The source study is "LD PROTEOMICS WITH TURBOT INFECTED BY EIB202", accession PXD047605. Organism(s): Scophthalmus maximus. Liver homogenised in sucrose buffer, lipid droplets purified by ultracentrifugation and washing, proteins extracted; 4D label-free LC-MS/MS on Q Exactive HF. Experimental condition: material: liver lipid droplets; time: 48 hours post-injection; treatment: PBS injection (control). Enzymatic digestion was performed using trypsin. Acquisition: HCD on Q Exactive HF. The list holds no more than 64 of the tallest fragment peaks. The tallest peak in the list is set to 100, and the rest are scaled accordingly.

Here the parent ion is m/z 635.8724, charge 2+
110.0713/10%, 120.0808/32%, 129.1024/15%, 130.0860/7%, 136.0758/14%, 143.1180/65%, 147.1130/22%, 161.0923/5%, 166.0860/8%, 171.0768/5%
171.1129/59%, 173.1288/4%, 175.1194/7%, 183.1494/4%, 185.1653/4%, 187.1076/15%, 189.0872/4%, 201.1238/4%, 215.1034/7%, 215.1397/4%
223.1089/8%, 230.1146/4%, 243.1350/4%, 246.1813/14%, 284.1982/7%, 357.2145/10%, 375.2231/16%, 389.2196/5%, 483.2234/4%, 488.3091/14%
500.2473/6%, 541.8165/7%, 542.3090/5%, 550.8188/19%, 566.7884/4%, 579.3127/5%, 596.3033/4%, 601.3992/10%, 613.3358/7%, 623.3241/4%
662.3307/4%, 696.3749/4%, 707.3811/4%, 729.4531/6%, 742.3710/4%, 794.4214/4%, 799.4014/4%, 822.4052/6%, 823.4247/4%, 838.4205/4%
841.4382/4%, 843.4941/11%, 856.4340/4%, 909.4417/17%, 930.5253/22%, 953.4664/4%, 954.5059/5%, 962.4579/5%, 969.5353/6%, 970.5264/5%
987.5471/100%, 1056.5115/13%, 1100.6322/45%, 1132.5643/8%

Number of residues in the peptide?
Residue count: 12.

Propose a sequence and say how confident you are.
AVIGSNQLIEVK
Confidence: high
Lower-ranked matches: none in contention

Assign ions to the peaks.
y1-H2O	129.1024
y1-NH3	130.0860
a2	143.1180
y1	147.1130
b2	171.1129
internal IE-CO	215.1397
internal IE	243.1350
y2	246.1813
b3	284.1982
y3-H2O	357.2145
y3	375.2231
y4	488.3091
y10-H2O++	541.8165
y10-NH3++	542.3090
y10++	550.8188
y6	729.4531
y7	843.4941
y8	930.5253
y9-H2O	969.5353
y9-NH3	970.5264
y9	987.5471
y10	1100.6322

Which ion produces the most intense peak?
At m/z 987.5471: y9, corresponding to the last 9 residues (GSNQLIEVK), charge 1+.

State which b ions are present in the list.
b2 and b3.

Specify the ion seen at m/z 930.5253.
m/z 930.5253 is y8: the last 8 residues (SNQLIEVK), charge 1+.

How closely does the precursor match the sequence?
The theoretical value, m/z 635.8719, yields a relative error of +0.8 ppm.